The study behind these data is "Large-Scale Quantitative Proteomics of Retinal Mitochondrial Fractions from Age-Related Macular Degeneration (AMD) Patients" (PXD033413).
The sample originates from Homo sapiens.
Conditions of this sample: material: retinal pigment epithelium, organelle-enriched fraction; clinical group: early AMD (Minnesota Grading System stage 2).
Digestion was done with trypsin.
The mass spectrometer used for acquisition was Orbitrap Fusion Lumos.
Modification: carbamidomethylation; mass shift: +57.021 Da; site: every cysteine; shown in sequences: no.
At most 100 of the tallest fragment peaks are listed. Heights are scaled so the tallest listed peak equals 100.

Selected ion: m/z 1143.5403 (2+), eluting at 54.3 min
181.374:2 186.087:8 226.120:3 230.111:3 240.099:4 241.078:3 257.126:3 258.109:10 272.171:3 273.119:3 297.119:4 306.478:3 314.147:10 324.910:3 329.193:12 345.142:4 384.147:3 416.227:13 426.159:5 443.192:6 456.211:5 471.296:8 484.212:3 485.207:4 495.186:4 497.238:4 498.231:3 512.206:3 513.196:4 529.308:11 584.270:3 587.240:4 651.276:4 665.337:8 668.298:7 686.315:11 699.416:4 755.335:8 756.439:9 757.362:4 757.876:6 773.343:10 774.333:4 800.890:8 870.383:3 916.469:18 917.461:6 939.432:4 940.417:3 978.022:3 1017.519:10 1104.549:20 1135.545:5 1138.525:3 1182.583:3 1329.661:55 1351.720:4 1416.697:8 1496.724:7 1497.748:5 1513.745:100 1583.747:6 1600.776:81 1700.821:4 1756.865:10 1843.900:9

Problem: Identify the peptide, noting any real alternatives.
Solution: GQQESGVSPSPQSTCGGLLSGPR [0.99]

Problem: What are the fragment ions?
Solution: b2 (186.09), int PQ (226.12), int QE-H2O (240.10), int QQ (257.13), int QE (258.11), y2 (272.17), b3-NH3 (297.12), b3 (314.15), y3 (329.19), int QES (345.14), y4 (416.23), b4-NH3 (426.16), b4 (443.19), int PSPQS (497.24), b5-H2O (512.21), b5-NH3 (513.20), y5 (529.31), b6 (587.24), y13++ (665.34), b7-H2O (668.30), b7 (686.32), y7 (699.42), b8-H2O (755.34), y8 (756.44), b8 (773.34), y16++ (800.89), b9 (870.38), y9 (916.47), b10-H2O (939.43), b10-NH3 (940.42), y10 (1017.52), y11 (1104.55), y13 (1329.66), y14 (1416.70), y15-NH3 (1496.72), y15 (1513.75), y16-NH3 (1583.75), y16 (1600.78), y18 (1756.87), y19 (1843.90)